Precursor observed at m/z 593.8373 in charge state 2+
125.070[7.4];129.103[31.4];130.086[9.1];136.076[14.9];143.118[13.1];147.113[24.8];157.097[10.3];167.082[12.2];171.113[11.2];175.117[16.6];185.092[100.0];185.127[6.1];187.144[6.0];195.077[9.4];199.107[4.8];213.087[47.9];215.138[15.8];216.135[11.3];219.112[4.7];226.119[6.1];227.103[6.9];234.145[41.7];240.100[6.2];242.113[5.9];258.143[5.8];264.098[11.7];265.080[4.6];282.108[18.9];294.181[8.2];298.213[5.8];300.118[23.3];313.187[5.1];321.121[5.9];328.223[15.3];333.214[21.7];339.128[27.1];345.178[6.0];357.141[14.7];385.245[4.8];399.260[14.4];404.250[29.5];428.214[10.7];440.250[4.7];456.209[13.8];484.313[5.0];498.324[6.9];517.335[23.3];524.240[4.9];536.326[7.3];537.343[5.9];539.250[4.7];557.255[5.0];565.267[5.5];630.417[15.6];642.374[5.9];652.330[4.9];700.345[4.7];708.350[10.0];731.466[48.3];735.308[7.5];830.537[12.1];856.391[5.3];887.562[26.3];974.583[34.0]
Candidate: DPSGVTLLAVSK (confidence 99%)
Modified residues: none
Monoisotopic mass: 1185.6605 Da
Precursor mass error: -0.4 ppm
Bond coverage: 11 of 11
From protein: Pyridoxal phosphate homeostasis protein (yggS, Q1LJ66)
Organism: Cupriavidus metallidurans
Neutral mass: 1185.660 Da
Order not shown by the fragments: none
Peaks accounted for:
- 129.103: y1-H2O
- 130.086: y1-NH3
- 143.118: internal AV-CO
- 147.113: y1
- 157.097: internal GV
- 171.113: internal AV
- 185.092: a2
- 185.127: internal LA
- 187.144: internal TL-CO
- 195.077: b2-H2O
- 213.087: b2
- 215.138: internal TL
- 216.135: y2-H2O
- 234.145: y2
- 242.113: internal PSG
- 258.143: internal GVT
- 282.108: b3-H2O
- 298.213: internal LLA
- 300.118: b3
- 328.223: internal TLL
- 333.214: y3
- 339.128: b4-H2O
- 345.178: internal SGVT
- 357.141: b4
- 399.260: internal TLLA
- 404.250: y4
- 428.214: a5
- 456.209: b5
- 517.335: y5
- 536.326: y11++
- 539.250: b6-H2O
- 557.255: b6
- 630.417: y6
- 652.330: b7-H2O
- 731.466: y7
- 830.537: y8
- 887.562: y9
- 974.583: y10

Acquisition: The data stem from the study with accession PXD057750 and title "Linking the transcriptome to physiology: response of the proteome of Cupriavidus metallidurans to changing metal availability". Derived from Cupriavidus metallidurans CH34. The sample: medium: Tris-buffered mineral salt medium with sodium gluconate. The proteins had been digested by trypsin. The measurements used Orbitrap Exploris 480 as the mass spectrometer and HCD for fragmentation.